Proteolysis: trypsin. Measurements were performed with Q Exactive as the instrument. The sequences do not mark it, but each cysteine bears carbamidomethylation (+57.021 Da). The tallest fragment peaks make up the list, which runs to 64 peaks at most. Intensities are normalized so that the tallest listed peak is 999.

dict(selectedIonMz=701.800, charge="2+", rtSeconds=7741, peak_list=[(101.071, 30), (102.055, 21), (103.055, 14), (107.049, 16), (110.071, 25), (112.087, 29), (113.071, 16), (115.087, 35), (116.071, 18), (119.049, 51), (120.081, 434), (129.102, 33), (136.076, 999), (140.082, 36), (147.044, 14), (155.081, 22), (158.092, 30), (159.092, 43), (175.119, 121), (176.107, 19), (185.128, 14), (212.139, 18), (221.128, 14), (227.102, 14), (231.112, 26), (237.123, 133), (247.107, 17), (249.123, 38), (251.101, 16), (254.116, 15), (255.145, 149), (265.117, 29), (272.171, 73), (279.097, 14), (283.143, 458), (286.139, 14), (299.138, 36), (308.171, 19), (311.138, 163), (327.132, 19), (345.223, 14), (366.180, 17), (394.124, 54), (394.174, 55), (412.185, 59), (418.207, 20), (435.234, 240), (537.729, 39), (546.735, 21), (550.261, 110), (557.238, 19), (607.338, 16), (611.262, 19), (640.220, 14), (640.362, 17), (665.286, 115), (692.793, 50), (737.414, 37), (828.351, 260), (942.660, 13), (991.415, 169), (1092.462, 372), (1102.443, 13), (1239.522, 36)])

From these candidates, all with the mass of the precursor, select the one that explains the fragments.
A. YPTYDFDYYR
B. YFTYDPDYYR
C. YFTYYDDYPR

C, sequence YFTYYDDYPR.

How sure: confident
Explained peaks:
112.087  Imm-R-NH3
120.081  Imm-F
136.076  Imm-Y
158.092  y1-NH3
175.119  y1
221.128  internal FT-CO
231.112  internal FT-H2O
237.123  internal TY-CO
247.107  internal TY-H2O
249.123  internal FT
251.101  internal YD-CO
255.145  y2-NH3
265.117  internal TY
272.171  y2
279.097  internal YD
283.143  a2
299.138  internal YY-CO
311.138  b2
327.132  internal YY
394.124  internal YDD
394.174  b3-H2O
412.185  b3
418.207  y3-NH3
435.234  y3
537.729  y8-H2O++
546.735  y8++
550.261  y4
557.238  b4-H2O
611.262  y9-H2O++
665.286  y5
692.793  precursor-H2O++
828.351  y6
991.415  y7
1092.462  y8
1239.522  y9